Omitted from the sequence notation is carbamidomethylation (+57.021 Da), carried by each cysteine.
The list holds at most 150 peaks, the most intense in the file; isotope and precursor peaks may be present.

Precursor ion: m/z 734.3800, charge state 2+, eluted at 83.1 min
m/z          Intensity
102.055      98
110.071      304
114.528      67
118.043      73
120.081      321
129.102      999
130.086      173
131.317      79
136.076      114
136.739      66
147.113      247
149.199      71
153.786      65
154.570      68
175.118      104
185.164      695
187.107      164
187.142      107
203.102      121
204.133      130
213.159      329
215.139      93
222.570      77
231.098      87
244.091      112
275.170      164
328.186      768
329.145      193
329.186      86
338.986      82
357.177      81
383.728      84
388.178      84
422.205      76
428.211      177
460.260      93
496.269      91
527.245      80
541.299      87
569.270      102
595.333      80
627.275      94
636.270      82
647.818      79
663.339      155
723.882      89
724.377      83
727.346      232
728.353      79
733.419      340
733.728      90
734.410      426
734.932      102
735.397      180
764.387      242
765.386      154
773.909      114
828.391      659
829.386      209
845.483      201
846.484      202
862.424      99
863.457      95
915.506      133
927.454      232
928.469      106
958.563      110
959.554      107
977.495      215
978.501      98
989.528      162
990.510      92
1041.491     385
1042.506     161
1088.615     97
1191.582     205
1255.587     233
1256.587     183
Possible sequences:
1) VIDVNVTGTFM[+15.9949]GAK | secure, 99%
Elemental formula: C64H106N16O21S
Calculated monoisotopic mass: 1466.7439 Da
Precursor error: +1.0 ppm
Matched intensity: 56%
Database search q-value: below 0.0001
Source protein: Dehydrogenase (BATR1942_20045, A0ABN3ZFS9)
Position in protein: 113-126
Species: Bacillus atrophaeus
Order not fixed by the main ion series: V1-I2, G8-T9, G12-A13
Peak annotations: imm. F = 120.081, y1-H2O = 129.102, y1-NH3 = 130.086, y1 = 147.113, a2 = 185.164, b2 = 213.159, y3 = 275.170, b3 = 328.186, internal-DVN = 329.145, b3 isotope = 329.186, y4 = 422.205, internal-DVNV = 428.211, b5 = 541.299, y5 = 569.270, y7-CH4SO = 663.339, y7 = 727.346, y7 isotope = 728.353, y8-CH4SO = 764.387, y8-CH4SO isotope = 765.386, y8 = 828.391, y8 isotope = 829.386, y9-CH4SO = 863.457, y9 = 927.454, y10-CH4SO = 977.495, y10-CH4SO isotope = 978.501, y10 = 1041.491, y12 = 1255.587, y12 isotope = 1256.587

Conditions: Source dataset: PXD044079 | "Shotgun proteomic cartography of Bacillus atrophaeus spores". The sample under study is from Bacillus atrophaeus ATCC 9372. Conditions of this sample: strain: ATCC 9372; material: spores; extract: SDS-PAGE single band, trypsin digest. The digest was prepared with trypsin. MS instrument: Q Exactive HF.